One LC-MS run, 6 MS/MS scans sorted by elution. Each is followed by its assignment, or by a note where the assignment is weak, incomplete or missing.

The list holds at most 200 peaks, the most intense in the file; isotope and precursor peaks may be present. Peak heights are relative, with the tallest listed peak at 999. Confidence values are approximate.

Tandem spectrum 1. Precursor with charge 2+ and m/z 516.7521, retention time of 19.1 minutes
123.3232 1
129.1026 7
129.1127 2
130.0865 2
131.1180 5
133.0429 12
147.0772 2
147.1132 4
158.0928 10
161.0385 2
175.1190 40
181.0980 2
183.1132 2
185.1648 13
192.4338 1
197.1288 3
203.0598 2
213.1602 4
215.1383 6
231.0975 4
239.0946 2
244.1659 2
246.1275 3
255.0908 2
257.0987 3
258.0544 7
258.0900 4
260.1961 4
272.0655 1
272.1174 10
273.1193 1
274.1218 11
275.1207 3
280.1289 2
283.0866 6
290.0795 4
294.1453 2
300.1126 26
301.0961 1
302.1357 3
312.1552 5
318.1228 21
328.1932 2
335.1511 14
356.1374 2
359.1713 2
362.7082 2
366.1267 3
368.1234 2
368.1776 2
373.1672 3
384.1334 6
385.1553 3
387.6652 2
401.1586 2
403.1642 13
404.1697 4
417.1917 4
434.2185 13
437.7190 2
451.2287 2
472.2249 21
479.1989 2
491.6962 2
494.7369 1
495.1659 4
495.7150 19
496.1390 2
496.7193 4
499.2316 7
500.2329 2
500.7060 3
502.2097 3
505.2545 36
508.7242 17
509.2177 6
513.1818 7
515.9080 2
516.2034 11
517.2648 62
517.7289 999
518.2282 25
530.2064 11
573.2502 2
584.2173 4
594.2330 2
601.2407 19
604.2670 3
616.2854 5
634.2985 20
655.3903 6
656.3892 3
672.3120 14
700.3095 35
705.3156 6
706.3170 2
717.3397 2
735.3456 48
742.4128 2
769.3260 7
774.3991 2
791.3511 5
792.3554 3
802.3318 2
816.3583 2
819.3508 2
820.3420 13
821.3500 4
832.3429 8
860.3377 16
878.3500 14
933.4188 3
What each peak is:
175.1190  y1
604.2670  y5
705.3156  y6
820.3420  y7
933.4188  y8
213.1602  b2
158.0928  y1-NH3
802.3318  y7-H2O
185.1648  a2
129.1127  immonium R
706.3170  y6 13C
821.3500  y7 13C
Potential peptides:
#1 VLDTN[Deamidated]EQGR: 55%
#2 VLDTNEQ[Deamidated]GR: 30%
The peaks do not settle the modification site.
Protein's organism: Dicentrarchus labrax | Neutral mass: 1031.490 Da

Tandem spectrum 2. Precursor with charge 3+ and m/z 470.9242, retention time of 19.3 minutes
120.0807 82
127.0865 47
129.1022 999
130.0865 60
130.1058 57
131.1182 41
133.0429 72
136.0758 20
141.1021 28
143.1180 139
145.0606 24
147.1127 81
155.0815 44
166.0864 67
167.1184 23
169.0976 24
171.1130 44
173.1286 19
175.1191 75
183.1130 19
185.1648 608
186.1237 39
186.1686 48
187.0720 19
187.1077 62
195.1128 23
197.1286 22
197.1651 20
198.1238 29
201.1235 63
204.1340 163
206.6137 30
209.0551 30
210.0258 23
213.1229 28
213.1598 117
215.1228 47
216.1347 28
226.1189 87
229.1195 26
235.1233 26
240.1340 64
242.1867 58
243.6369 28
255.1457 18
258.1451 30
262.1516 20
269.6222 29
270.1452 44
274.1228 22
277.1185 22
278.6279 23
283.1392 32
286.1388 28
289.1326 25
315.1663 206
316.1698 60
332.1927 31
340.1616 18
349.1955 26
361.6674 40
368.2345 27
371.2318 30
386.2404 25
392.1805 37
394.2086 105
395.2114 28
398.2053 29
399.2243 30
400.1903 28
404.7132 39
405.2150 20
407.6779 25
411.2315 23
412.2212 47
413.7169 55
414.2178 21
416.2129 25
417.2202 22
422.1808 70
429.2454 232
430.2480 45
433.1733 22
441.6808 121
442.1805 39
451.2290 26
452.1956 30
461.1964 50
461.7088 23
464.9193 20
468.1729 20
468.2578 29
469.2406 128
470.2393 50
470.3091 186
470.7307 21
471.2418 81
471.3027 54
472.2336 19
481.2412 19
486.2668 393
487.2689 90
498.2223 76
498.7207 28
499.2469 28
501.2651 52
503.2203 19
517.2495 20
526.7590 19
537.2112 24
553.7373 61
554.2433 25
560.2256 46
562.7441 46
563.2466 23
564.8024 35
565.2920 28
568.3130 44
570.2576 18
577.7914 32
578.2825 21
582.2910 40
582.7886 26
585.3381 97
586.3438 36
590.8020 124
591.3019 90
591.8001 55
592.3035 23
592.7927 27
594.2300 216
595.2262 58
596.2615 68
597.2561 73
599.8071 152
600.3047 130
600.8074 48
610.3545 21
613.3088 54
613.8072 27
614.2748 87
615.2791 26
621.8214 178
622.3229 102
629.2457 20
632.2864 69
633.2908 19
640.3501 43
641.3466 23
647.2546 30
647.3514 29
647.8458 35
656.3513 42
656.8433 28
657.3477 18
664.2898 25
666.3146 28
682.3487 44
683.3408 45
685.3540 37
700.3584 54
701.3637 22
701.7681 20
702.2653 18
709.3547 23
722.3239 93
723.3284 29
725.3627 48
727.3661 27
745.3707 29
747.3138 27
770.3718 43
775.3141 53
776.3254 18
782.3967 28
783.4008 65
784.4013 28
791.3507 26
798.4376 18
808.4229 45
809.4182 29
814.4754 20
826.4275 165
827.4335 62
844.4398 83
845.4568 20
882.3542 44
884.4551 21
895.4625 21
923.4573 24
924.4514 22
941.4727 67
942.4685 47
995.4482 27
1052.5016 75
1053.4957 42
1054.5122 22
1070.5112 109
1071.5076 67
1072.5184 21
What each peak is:
147.1127  y1
204.1340  y2
332.1927  y3
429.2454  y4
486.2668  y5
243.6369  y5++
585.3381  y6
700.3584  y7
783.4008  y8
884.4551  y9
941.4727  y10
1070.5112  y11
599.8071  y12++
656.3513  y13++
213.1598  b2
826.4275  b8
413.7169  b8++
129.1022  y1-H2O
130.0865  y1-NH3
186.1237  y2-H2O
187.1077  y2-NH3
315.1663  y3-NH3
411.2315  y4-H2O
412.2212  y4-NH3
206.6137  y4-NH3++
469.2406  y5-NH3
235.1233  y5-NH3++
568.3130  y6-NH3
682.3487  y7-H2O
683.3408  y7-NH3
923.4573  y10-H2O
1052.5016  y11-H2O
526.7590  y11-H2O++
590.8020  y12-H2O++
610.3545  b6-H2O
808.4229  b8-H2O
404.7132  b8-H2O++
185.1648  a2
798.4376  a8
464.9193  prec-H2O+++
127.0865  int GP-CO
155.0815  int GP
187.0720  int EG
198.1238  int PQ-CO
226.1189  int PQ
240.1340  int KE-H2O
242.1867  int IK
258.1451  int KE
283.1392  int GPQ
340.1616  int GPQG
371.2318  int IKE
416.2129  int KEGT
130.1058  y1-H2O 13C
186.1686  a2 13C
316.1698  y3-NH3 13C
405.2150  b8-H2O++ 13C
414.2178  b8++ 13C
430.2480  y4 13C
470.2393  y5-NH3 13C
487.2689  y5 13C
586.3438  y6 13C
591.3019  y12-H2O++ 13C
591.8001  y12-H2O++ 13C2
592.3035  y12-H2O++ 13C3
600.3047  y12++ 13C
600.8074  y12++ 13C2
701.3637  y7 13C
784.4013  y8 13C
827.4335  b8 13C
942.4685  y10 13C
1053.4957  y11-H2O 13C
1071.5076  y11 13C
1072.5184  y11 13C2
Potential peptides:
#1 VIKEGTT[Dehydrated]DVGPQGK: 55%
#2 VIKEGTTD[Dehydrated]VGPQGK: 20%
#3 VIKEGT[Dehydrated]TDVGPQGK: 10%
The peaks do not settle the modification site.
Protein's organism: Dicentrarchus labrax | Neutral mass: 1409.751 Da

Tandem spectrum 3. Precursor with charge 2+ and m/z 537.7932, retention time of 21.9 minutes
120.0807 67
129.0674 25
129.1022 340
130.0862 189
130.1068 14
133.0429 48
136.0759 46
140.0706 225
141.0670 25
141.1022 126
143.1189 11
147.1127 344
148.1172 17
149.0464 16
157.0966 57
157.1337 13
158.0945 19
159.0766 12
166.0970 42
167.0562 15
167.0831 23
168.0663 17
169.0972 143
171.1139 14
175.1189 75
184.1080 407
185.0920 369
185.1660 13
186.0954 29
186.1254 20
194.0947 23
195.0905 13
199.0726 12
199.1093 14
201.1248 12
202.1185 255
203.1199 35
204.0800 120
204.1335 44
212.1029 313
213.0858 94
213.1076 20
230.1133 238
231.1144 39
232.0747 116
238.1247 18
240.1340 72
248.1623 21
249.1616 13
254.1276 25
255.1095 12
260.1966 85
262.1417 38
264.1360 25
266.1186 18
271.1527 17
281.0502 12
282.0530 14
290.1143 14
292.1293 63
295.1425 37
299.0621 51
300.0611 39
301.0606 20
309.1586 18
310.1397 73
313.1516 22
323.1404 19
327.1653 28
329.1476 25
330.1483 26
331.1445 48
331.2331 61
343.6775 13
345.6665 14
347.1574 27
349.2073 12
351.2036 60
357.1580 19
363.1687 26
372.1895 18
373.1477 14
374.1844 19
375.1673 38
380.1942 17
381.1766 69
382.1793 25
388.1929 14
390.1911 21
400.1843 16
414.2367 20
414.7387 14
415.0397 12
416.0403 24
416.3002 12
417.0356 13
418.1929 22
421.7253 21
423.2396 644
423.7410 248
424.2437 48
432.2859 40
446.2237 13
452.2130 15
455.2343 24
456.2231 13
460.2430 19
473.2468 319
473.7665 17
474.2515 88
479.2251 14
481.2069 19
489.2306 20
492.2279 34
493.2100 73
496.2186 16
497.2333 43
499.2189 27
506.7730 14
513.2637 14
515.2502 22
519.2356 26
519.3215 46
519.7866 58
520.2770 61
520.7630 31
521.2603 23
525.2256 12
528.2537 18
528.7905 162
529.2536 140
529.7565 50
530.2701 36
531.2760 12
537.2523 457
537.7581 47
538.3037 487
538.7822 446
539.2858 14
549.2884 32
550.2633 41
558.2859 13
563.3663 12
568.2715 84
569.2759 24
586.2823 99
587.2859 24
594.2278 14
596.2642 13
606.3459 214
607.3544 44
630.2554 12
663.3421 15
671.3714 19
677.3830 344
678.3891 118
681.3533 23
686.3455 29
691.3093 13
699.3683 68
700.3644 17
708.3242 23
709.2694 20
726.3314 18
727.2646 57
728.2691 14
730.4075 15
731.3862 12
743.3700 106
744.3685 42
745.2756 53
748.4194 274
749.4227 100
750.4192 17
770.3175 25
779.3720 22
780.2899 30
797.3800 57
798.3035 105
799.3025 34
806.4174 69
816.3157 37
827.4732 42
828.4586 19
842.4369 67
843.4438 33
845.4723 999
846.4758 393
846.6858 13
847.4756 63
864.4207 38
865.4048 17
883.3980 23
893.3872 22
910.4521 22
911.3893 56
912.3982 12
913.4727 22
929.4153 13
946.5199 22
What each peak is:
147.1127  y1
260.1966  y2
331.2331  y3
432.2859  y4
606.3459  y6
677.3830  y7
748.4194  y8
845.4723  y9
423.2396  y9++
946.5199  y10
473.7665  y10++
230.1133  b2
327.1653  b3
129.1022  y1-H2O
130.0862  y1-NH3
730.4075  y8-H2O
731.3862  y8-NH3
414.2367  y9-H2O++
212.1029  b2-H2O
213.0858  b2-NH3
309.1586  b3-H2O
310.1397  b3-NH3
380.1942  b4-H2O
381.1766  b4-NH3
452.2130  b5-NH3
797.3800  b9-H2O
202.1185  a2
528.7905  prec-H2O++
141.0670  int AS-H2O
141.1022  int PA-CO
159.0766  int AS
169.0972  int PA
171.1139  int TP-CO
199.1093  int TP
240.1340  int PAA
347.1574  int ASST
130.1068  y1-H2O 13C
148.1172  y1 13C
203.1199  a2 13C
213.1076  b2-H2O 13C
231.1144  b2 13C
382.1793  b4-NH3 13C
414.7387  y9-H2O++ 13C
423.7410  y9++ 13C
424.2437  y9++ 13C2
607.3544  y6 13C
678.3891  y7 13C
749.4227  y8 13C
750.4192  y8 13C2
846.4758  y9 13C
847.4756  y9 13C2
Potential peptides:
#1 QTPAASSTAIK: 99%
Precursor error: +0.1 ppm | Neutral mass: 1073.572 Da | Residues the ladder does not order: none

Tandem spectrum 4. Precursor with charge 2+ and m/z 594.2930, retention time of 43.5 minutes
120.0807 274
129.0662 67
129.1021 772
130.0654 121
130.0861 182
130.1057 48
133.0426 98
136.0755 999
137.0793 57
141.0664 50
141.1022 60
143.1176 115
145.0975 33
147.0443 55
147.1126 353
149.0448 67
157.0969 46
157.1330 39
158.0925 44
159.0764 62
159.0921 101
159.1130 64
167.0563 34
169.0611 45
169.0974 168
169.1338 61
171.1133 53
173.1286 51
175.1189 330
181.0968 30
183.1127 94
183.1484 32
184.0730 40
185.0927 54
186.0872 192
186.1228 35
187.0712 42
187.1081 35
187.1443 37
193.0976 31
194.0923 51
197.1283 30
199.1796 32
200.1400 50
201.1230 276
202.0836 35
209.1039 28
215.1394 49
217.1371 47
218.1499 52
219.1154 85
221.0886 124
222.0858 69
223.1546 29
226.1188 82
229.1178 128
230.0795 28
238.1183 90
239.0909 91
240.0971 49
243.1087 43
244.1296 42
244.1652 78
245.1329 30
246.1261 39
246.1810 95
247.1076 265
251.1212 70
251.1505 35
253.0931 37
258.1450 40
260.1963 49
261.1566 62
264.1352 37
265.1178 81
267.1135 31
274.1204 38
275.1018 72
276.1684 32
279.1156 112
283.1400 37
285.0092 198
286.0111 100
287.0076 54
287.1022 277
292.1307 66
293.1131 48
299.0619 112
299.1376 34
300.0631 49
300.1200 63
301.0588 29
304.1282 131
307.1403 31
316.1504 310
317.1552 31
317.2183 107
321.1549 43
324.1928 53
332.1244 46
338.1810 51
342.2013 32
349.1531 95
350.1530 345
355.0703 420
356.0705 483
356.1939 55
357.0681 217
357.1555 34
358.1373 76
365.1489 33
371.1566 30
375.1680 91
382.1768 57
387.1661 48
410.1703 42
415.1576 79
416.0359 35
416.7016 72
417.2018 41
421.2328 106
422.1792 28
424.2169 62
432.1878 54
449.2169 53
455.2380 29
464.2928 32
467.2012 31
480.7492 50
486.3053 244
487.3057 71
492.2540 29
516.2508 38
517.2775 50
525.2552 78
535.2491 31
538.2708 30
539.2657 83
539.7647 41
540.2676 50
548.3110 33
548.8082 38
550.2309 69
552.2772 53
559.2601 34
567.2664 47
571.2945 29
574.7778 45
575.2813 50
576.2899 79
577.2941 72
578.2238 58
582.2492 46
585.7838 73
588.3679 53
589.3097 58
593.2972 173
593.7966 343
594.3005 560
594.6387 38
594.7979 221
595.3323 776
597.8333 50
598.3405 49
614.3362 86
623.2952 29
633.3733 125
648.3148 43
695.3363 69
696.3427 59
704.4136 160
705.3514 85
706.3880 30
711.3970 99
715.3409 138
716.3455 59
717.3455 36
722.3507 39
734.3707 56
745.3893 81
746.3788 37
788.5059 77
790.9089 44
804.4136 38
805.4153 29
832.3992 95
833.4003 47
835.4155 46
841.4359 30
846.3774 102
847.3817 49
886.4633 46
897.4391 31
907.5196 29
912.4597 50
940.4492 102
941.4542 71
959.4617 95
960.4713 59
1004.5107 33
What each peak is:
147.1126  y1
261.1566  y2
424.2169  y3
552.2772  y4
715.3409  y5
846.3774  y6
959.4617  y7
229.1178  b2
342.2013  b3
129.1021  y1-H2O
130.0861  y1-NH3
244.1296  y2-NH3
535.2491  y4-NH3
324.1928  b3-H2O
455.2380  b4-H2O
201.1230  a2
585.7838  prec-NH3++
136.0755  immonium Y
130.1057  y1-H2O 13C
137.0793  immonium Y 13C
716.3455  y5 13C
717.3455  y5 13C2
847.3817  y6 13C
960.4713  y7 13C
Potential peptides:
#1 EVLMYQYNK: 95%
Precursor error: +1.9 ppm | Protein's organism: Dicentrarchus labrax | Neutral mass: 1186.571 Da | Residues the ladder does not order: E1-V2

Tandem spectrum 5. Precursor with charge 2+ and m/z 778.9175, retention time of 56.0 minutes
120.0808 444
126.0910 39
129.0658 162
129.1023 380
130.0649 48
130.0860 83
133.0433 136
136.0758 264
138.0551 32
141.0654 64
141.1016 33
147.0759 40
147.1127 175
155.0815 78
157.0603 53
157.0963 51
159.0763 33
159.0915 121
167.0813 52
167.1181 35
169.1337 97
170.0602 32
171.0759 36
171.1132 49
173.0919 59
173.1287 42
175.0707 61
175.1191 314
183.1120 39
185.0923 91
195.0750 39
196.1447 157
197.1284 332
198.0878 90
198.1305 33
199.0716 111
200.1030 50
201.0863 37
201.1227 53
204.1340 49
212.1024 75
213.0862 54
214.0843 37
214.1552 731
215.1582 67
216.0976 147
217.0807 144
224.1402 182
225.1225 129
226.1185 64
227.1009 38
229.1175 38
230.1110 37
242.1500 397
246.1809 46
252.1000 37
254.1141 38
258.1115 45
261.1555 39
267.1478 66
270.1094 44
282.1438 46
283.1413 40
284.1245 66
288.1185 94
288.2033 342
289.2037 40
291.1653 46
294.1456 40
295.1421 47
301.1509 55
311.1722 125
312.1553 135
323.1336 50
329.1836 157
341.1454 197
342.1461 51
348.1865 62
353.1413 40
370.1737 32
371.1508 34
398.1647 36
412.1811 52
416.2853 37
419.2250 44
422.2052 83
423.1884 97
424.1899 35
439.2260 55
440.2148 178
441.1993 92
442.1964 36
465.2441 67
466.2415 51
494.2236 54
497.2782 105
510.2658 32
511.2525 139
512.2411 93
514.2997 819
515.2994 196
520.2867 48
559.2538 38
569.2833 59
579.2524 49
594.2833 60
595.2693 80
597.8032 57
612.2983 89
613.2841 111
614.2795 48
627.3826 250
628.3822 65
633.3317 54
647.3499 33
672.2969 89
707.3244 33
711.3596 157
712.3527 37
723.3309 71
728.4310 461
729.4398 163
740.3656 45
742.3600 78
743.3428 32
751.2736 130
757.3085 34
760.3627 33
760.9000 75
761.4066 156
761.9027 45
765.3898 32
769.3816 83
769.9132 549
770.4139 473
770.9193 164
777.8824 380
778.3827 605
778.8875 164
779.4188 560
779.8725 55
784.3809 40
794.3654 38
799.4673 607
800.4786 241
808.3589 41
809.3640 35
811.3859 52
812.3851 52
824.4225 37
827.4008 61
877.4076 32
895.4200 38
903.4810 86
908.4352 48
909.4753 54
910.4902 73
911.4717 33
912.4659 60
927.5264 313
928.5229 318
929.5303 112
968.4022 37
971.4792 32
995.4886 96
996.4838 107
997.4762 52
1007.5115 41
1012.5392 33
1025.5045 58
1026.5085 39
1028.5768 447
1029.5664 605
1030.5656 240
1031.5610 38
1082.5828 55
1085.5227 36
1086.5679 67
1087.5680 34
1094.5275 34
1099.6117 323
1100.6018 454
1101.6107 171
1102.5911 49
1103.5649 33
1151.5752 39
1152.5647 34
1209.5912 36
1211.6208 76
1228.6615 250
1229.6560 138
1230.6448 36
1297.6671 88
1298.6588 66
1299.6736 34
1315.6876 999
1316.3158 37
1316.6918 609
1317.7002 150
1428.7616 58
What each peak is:
175.1191  y1
288.2033  y2
514.2997  y4
627.3826  y5
728.4310  y6
799.4673  y7
927.5264  y8
1028.5768  y9
1099.6117  y10
1228.6615  y11
1315.6876  y12
1428.7616  y13
242.1500  b2
329.1836  b3
1082.5828  y10-NH3
1211.6208  y11-NH3
1297.6671  y12-H2O
224.1402  b2-H2O
225.1225  b2-NH3
311.1722  b3-H2O
312.1553  b3-NH3
440.2148  b4-H2O
441.1993  b4-NH3
511.2525  b5-H2O
512.2411  b5-NH3
612.2983  b6-H2O
613.2841  b6-NH3
812.3851  b8-NH3
214.1552  a2
769.9132  prec-H2O++
155.0815  int AT-H2O
173.0919  int AT
173.1287  int LS-CO
183.1120  int LS-H2O
199.0716  int SQ[Deamidated]-H2O
200.1030  int QA
201.0863  int Q[Deamidated]A
201.1227  int LS
217.0807  int SQ[Deamidated]
227.1009  int PE
270.1094  int SQ[Deamidated]A-H2O
283.1413  int ATQ-H2O
288.1185  int SQ[Deamidated]A
301.1509  int ATQ
215.1582  a2 13C
289.2037  y2 13C
515.2994  y4 13C
628.3822  y5 13C
729.4398  y6 13C
770.4139  prec-H2O++ 13C
770.9193  prec-H2O++ 13C2
928.5229  y8 13C
929.5303  y8 13C2
1229.6560  y11 13C
1316.6918  y12 13C
1317.7002  y12 13C2
Potential peptides:
#1 QLSQ[Deamidated]ATQATLPELR: 95%
Precursor error: -0.1 ppm | Protein's organism: Dicentrarchus labrax | Neutral mass: 1555.820 Da | Residues the ladder does not order: P11-E12

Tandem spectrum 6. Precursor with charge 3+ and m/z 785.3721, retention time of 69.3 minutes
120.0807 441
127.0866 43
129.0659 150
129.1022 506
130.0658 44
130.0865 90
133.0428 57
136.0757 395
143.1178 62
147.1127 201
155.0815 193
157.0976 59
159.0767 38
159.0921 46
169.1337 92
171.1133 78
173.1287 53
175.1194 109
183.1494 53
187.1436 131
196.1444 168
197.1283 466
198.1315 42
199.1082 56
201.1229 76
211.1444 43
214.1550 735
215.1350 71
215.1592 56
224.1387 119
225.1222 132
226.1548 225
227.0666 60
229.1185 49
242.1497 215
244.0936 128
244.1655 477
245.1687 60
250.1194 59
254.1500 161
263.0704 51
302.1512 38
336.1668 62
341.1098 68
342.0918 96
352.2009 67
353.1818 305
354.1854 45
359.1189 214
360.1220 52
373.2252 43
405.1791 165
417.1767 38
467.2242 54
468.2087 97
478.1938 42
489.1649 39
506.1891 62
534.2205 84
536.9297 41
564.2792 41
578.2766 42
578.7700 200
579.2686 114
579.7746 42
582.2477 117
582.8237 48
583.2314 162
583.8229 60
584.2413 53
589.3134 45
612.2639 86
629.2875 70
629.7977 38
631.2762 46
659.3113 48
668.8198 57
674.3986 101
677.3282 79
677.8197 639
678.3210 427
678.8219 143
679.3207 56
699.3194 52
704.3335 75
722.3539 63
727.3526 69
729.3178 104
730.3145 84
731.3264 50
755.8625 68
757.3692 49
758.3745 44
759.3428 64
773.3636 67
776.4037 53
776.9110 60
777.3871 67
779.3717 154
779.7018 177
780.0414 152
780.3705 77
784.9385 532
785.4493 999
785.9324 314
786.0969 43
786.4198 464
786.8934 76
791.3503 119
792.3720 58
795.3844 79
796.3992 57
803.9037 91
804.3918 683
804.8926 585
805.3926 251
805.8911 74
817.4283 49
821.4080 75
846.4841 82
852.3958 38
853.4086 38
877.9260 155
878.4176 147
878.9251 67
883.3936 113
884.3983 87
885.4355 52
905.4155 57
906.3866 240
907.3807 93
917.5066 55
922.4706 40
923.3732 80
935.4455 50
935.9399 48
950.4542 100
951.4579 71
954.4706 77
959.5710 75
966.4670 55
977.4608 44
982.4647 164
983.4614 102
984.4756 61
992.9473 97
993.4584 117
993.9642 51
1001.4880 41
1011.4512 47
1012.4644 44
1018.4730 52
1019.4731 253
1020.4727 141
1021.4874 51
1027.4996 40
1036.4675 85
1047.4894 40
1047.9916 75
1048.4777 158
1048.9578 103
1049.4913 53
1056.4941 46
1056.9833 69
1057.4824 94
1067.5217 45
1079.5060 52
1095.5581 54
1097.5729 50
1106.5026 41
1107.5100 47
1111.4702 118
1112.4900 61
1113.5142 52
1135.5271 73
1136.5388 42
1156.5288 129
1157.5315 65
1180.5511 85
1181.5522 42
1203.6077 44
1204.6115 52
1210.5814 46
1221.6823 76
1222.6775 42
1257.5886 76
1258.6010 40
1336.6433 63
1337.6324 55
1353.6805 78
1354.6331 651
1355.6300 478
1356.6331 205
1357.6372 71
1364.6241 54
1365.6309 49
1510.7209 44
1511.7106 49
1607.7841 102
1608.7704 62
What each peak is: none
Potential peptides: none found
Neutral mass: 2353.094 Da

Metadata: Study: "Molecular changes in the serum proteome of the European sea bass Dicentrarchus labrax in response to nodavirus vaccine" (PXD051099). The sample comes from Dicentrarchus labrax. Serum proteins run briefly into SDS-PAGE, excised as a single band, trypsin digested; peptides separated by reverse-phase nanoLC (Vanquish Neo) and analysed label-free on an Orbitrap Exploris 480. The sample: material: blood serum. enzyme=trypsin. The experiment used Orbitrap Exploris 480 as its mass spectrometer.